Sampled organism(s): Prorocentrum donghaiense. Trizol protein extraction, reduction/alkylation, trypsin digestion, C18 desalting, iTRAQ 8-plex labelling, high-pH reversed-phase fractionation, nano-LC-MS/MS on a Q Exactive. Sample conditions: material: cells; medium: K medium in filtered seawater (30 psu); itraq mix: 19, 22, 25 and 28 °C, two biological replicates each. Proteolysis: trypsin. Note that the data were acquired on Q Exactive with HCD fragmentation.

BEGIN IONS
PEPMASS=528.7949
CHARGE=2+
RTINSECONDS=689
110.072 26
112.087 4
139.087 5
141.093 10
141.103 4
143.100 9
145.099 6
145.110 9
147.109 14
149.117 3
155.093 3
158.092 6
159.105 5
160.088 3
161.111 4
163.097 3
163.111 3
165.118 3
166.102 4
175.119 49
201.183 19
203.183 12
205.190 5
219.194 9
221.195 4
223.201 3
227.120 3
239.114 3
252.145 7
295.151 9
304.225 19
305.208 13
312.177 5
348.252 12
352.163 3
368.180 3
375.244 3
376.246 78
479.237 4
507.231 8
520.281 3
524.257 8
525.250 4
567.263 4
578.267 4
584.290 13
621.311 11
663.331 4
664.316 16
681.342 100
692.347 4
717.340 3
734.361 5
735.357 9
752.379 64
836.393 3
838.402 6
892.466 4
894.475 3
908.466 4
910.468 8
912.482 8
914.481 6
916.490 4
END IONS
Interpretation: [+304.2054]-APGGGTHR - probable
Modifications: an iTRAQ 8-plex tag on the N-terminus | Chemical formula: C37[13C]7H73N16[15N]O13 | Calculated monoisotopic mass: 1055.5779 Da | Error: -2.5 ppm | Bond coverage: 4 of 7 | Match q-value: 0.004 | Observed mass: 1055.575 Da | Order taken from the database: G3-T6
Matched peaks: 175.119 is y1, 312.177 is y2, 584.290 is y6, 681.342 is y7, 376.246 is b1, 158.092 is y1-17, 295.151 is y2-17, 567.263 is y6-17, 663.331 is y7-18, 664.316 is y7-17, 348.252 is a1, 520.281 is prec-17^2, 239.114 is TH internal, 507.231 is PGGGTH internal, 110.072 is imm(H), 112.087 is imm(R-17)